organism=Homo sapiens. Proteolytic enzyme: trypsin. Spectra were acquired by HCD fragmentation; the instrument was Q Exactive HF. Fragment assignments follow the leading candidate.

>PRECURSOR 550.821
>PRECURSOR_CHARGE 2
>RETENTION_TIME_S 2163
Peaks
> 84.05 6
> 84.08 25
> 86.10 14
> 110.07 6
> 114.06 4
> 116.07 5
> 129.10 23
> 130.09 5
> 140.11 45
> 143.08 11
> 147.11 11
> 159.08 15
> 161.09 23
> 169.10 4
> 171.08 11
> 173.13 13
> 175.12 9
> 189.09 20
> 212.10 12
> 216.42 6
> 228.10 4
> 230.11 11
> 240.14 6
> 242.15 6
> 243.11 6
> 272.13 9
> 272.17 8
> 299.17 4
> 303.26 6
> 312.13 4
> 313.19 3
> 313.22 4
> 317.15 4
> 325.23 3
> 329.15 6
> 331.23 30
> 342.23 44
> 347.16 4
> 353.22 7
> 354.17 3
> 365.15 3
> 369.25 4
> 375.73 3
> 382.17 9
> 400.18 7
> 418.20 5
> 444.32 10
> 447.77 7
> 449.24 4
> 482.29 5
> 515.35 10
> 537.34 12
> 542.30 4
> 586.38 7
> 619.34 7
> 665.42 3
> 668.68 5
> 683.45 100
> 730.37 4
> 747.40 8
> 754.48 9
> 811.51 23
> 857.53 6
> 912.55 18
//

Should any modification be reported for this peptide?
Yes. Modification entry: propionylation on K10.

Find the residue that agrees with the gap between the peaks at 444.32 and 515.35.
A gap of 71.03 fits alanine (A), residue mass 71.04.

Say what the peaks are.
147.11 → y1 +K
331.23 → y2 +K[Propionyl]
444.32 → y3 +I
515.35 → y4 +A
683.45 → y6 +PA
342.23 → y6^2
754.48 → y7 +A
811.51 → y8 +G
912.55 → y9 +T
189.09 → b2 +TS
347.16 → b4 +TG
418.20 → b5 +A
129.10 → y1-H2O
130.09 → y1-NH3
313.22 → y2-H2O
447.77 → y9-H2O^2
171.08 → b2-H2O
272.13 → b3-H2O
329.15 → b4-H2O
400.18 → b5-H2O
161.09 → a2
542.30 → precursor-NH3^2
143.08 → int AA
159.08 → int TG
169.10 → int AP
212.10 → int TGA-H2O
230.11 → int TGA
240.14 → int APA
317.15 → int STGA
353.22 → int PAAI
369.25 → int AIK[Propionyl]
537.34 → int PAAIK[Propionyl]
84.08 → imm K-NH3
86.10 → imm L/I

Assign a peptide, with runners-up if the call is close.
TSTGAPAAIK[Propionyl]K 0.90

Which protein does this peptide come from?
Macrophage-capping protein (CAPG, P40121), residues 128 to 138.

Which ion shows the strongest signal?
Assignment for m/z 683.45: y6, i.e. the last 6 residues (PAAIKK), charge 1+.

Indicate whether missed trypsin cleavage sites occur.
No missed cleavages.